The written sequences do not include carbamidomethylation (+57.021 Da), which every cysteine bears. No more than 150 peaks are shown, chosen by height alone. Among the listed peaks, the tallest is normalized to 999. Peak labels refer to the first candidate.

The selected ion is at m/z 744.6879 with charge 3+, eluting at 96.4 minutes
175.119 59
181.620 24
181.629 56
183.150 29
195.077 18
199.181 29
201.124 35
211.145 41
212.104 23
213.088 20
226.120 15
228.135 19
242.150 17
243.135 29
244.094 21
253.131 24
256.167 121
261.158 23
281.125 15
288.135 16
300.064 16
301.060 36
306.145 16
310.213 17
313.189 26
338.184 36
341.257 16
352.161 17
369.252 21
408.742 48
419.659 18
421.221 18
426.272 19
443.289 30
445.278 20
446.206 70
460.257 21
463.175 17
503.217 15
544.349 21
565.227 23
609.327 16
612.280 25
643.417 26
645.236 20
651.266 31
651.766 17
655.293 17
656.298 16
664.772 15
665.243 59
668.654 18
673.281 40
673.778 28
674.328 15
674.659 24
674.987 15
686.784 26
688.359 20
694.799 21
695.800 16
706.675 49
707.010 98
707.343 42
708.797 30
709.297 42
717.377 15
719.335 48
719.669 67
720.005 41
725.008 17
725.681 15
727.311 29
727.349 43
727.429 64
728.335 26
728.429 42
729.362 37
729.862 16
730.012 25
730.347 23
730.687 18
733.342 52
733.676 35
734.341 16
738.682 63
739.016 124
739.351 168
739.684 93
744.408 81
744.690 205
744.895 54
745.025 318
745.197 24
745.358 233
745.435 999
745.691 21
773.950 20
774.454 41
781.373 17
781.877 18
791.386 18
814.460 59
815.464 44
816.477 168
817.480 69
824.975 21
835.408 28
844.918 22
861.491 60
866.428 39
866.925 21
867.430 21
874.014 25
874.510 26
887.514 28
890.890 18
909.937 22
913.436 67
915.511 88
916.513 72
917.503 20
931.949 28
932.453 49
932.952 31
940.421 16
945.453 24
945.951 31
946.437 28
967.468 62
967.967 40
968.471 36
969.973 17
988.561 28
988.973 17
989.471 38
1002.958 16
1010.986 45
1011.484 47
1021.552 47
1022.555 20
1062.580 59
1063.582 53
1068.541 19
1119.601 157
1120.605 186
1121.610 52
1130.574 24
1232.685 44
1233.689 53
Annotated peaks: 175.12 y1 +R | 816.48 y7 | 408.74 y7++ | 887.51 y8 +A | 988.56 y9 +T | 781.37 y14++ | 866.43 y16++ +AV | 931.95 y17++ +M | 967.47 y18++ +A | 1010.99 y19++ +S | 674.33 y19+++ | 706.68 y20+++ +P | 212.10 b2 +NP | 195.08 b2-NH3 | 281.13 b3-H2O | 352.16 b4-H2O | 738.68 prec-H2O+++ | 739.02 prec-NH3+++ | 744.69 prec+++ | 674.66 y19+++ iso1 | 707.01 y20+++ iso1 | 707.34 y20+++ iso2 | 739.35 prec-NH3+++ iso1 | 739.68 prec-NH3+++ iso2 | 745.03 prec+++ iso1 | 745.36 prec+++ iso2 | 745.69 prec+++ iso3 | 781.88 y14++ iso1 | 817.48 y7 iso1 | 866.93 y16++ iso1 | 867.43 y16++ iso2 | 932.45 y17++ iso1 | 932.95 y17++ iso2 | 967.97 y18++ iso1 | 968.47 y18++ iso2 | 1011.48 y19++ iso1
Best candidate: NPSAMAVESFTATAPFVQIGR plus a calcium ion in place of two protons (+37.947 Da), site not determined, probability 40%; else anything else, probability 60%
Observed mass: 2231.042 Da

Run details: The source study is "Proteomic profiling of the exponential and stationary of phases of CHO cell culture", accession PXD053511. Sample origin: Cricetulus griseus. Recorded for this sample: strain: CHO-K1GS (non-antibody producing); material: cell pellet; medium: CD FortiCHO with 4 mM L-glutamine; treatment: cycloheximide before harvest; dose: 100 µg/ml for 5 min; time: 96 h (exponential phase). The peptides result from digestion with trypsin. Instrument: Orbitrap Eclipse; fragmentation: HCD.